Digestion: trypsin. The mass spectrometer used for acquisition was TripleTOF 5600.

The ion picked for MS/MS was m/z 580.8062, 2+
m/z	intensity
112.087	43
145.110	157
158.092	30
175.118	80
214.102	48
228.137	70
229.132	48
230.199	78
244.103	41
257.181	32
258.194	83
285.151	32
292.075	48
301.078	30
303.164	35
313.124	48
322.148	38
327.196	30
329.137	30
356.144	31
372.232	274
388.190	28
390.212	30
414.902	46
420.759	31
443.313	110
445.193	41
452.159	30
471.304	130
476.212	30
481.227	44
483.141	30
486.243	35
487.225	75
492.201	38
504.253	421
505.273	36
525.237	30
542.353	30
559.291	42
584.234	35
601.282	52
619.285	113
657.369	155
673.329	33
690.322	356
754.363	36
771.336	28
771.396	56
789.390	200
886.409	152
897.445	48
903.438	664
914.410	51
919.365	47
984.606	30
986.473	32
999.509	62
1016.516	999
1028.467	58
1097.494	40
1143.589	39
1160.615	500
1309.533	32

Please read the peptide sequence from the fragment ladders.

A neutral mass of 1159.598 Da follows from the precursor at m/z 580.8062 with charge 2+.

y ions, from the C-terminus, starting at water plus a proton (19.018):
y1 175.118: +156.100 = R
y? 390.212: +215.094 = possibly N + T, or Q + S
y? 504.253: +114.041 = N
y? 619.285: +115.032 = D
y? 690.322: +71.037 = A
y? 789.390: +99.068 = V
y? 903.438: +114.048 = N
Gap from the last y ion to MH+: 257.17 = L/I with the terminal +144.10

b ions read from the N-terminal end; the starting point is a proton (1.007):
b1 258.194: +257.187 = L/I with the terminal +144.10
b2 372.232: +114.038 = N
b3 471.304: +99.072 = V
b? 657.369: +186.065 = possibly W, or A + D, or E + G

Reading, N- to C-terminus: [+144.1021]-LNVADN{215.094}R (unresolved stretches are given as masses). Each L may be isoleucine.

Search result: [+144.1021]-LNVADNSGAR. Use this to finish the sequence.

SGA accounts for the 215.094 gap (calc. 215.091).
Peptide mass: 1159.607 Da (calculated).

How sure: 99%
Marked peaks: immonium R-NH3 at 112.087; intact tag at 145.110; y1-NH3 at 158.092; y1 at 175.118; y2-NH3 at 229.132; a1 at 230.199; b1 at 258.194; b2 at 372.232; y4 at 390.212; a3 at 443.313; b3 at 471.304; y5-H2O at 486.243; y5-NH3 at 487.225; y5 at 504.253; y6 at 619.285; b5 at 657.369; y7 at 690.322; y8 at 789.390; y9-NH3 at 886.409; b8-H2O at 897.445; y9 at 903.438; precursor at 1160.615